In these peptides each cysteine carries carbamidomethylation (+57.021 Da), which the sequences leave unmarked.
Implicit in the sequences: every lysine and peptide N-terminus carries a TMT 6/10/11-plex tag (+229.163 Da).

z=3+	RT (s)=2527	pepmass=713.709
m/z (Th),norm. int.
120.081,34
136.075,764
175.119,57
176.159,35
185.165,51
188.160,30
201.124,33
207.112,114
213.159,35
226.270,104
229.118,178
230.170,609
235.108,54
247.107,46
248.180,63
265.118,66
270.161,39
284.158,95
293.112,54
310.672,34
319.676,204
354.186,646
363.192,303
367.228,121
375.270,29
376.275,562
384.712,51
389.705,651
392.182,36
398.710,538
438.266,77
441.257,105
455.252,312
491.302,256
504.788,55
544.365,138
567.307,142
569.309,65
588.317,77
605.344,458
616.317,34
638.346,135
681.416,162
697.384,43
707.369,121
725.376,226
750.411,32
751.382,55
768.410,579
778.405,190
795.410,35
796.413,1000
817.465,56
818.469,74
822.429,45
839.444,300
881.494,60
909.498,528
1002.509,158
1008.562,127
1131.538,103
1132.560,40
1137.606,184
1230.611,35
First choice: HAEASAIVEYAYNDK - very strong
Theoretical neutral mass: 2138.1050 Da
Explained intensity: 88%
Protein's organism: Homo sapiens
Order not shown by the fragments: none
Labelled peaks: y1 = 376.275; y2 = 491.302; y3 = 605.344; y4 = 768.410; y5 = 839.444; y6 = 1002.509; y8 = 1230.611; y11++ = 751.382; b1 = 367.228; b2 = 438.266; b3 = 567.307; b3++ = 284.158; b4 = 638.346; b4++ = 319.676; b5 = 725.376; b5++ = 363.192; b6 = 796.413; b6++ = 398.710; b7 = 909.498; b7++ = 455.252; b8 = 1008.562; b8++ = 504.788; b9 = 1137.606; b9++ = 569.309; y3-NH3 = 588.317; b4-H2O++ = 310.672; b5-H2O = 707.369; b5-H2O++ = 354.186; b6-H2O = 778.405; b6-H2O++ = 389.705; a5 = 697.384; internal IV-CO = 185.165; internal VE-CO = 201.124; internal YA-CO = 207.112; internal IV = 213.159; internal VE = 229.118; internal YA = 235.108; internal EY-CO = 265.118; internal EY = 293.112; internal VEY = 392.182; imm(Y) = 136.075; cleaved tag = 230.170

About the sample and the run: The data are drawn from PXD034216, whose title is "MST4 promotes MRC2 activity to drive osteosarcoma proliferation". This sample is of Homo sapiens origin. Experimental condition: strain: SaOS-2; material: osteosarcoma cells; tmt mix: MST4 overexpression and empty vector control, three replicates each. Digestion enzyme: trypsin. Which instrument and fragmentation? Orbitrap Fusion and HCD.